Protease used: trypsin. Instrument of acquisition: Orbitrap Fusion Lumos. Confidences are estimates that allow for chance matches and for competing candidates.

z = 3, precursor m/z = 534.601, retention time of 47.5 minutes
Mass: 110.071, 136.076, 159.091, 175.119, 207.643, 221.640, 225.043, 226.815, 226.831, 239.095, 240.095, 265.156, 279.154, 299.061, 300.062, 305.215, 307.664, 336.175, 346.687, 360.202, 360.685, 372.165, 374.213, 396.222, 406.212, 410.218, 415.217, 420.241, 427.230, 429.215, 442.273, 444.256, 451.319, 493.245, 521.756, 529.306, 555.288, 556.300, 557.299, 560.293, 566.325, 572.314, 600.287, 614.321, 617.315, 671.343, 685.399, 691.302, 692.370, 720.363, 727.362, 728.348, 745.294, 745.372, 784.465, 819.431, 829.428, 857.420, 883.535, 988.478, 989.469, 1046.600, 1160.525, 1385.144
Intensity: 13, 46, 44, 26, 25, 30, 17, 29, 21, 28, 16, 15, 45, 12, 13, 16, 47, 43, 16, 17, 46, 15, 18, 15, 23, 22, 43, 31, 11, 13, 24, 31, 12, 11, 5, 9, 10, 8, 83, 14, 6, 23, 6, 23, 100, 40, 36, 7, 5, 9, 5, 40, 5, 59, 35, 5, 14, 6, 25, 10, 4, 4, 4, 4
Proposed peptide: [+304.2071]-HGDGWQGWQAR
Certainty: 98%
Alternatives: -
Formula: C65[13C]7H101N21[15N]2O19 | Calculated mass: 1600.7820 Da | Cleavages seen: 8 of 10
Annotated peaks: 617.315 -> y5, 745.372 -> y6, 307.664 -> b3 2+, 159.091 -> W immonium, 336.175 -> b4 2+, 671.343 -> b4, 728.348 -> y6-NH3, 221.640 -> b1 2+, 175.119 -> y1, 442.273 -> b1, 614.321 -> b3, 374.213 -> y3, 305.215 -> whole tag, 372.165 -> int(GWQ), 829.428 -> a5, 560.293 -> y4, 110.071 -> H immonium, 429.215 -> b5 2+, 493.245 -> b6 2+, 988.478 -> y8, 600.287 -> y5-NH3, 857.420 -> b5, 521.756 -> b7 2+, 1160.525 -> y10
Probable co-eluting peptide: [+304.2071]-DHYVVIQPTAR/3 at m/z 534.97, with 444.256 -> y4, 557.299 -> b2, 572.314 -> y5, 685.399 -> y6, 720.363 -> b3, 784.465 -> y7, 819.431 -> b4, 883.535 -> y8, 1046.600 -> y9